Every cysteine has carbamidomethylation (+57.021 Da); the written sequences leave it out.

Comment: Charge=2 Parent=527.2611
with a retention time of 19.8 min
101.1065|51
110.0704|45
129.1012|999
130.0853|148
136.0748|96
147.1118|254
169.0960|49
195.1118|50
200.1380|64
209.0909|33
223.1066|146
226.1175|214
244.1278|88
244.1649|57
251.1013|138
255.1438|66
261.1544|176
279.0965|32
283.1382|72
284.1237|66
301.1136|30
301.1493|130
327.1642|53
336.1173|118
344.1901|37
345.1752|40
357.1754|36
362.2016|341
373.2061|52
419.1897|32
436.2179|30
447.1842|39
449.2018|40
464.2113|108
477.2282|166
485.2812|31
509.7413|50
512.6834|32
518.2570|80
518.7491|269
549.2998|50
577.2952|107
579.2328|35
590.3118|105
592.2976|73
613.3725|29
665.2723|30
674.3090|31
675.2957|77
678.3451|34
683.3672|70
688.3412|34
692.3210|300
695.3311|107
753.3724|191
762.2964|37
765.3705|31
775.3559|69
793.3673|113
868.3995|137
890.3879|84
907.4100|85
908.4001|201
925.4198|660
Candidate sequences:
- KGDYLDTNK (very high)
Chemical formula: C45H72N12O17 | Error: -5.9 ppm | Intensity explained: 80% | Protein: RagB/SusD domain protein (Fjoh_4815, A5FAF6) | Residues: 503-511 | Species: Flavobacterium johnsoniae | Precursor neutral mass: 1052.508 Da | Order taken from the database: none
What each peak is:
- 147.1118: y1
- 261.1544: y2
- 362.2016: y3
- 477.2282: y4
- 590.3118: y5
- 753.3724: y6
- 868.3995: y7
- 925.4198: y8
- 301.1493: b3
- 464.2113: b4
- 577.2952: b5
- 692.3210: b6
- 793.3673: b7
- 907.4100: b8
- 129.1012: y1-H2O
- 130.0853: y1-NH3
- 244.1278: y2-NH3
- 344.1901: y3-H2O
- 345.1752: y3-NH3
- 908.4001: y8-NH3
- 169.0960: b2-NH3
- 283.1382: b3-H2O
- 284.1237: b3-NH3
- 447.1842: b4-NH3
- 674.3090: b6-H2O
- 675.2957: b6-NH3
- 775.3559: b7-H2O
- 890.3879: b8-NH3
- 101.1065: a1
- 436.2179: a4
- 549.2998: a5
- 765.3705: a7
- 518.2570: precursor-H2O^2
- 518.7491: precursor-NH3^2
- 251.1013: internal DY-CO
- 279.0965: internal DY
- 336.1173: internal GDY
- 449.2018: internal GDYL
- 136.0748: Y immonium

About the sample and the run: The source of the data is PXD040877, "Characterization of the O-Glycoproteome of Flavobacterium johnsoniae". Sample source (organism): Flavobacterium johnsoniae UW101. Sample conditions: strain: UW101; material: soluble fraction; extract: SDS-PAGE gel bands, trypsin digest. enzyme=trypsin. Acquisition was done on Orbitrap Fusion Lumos.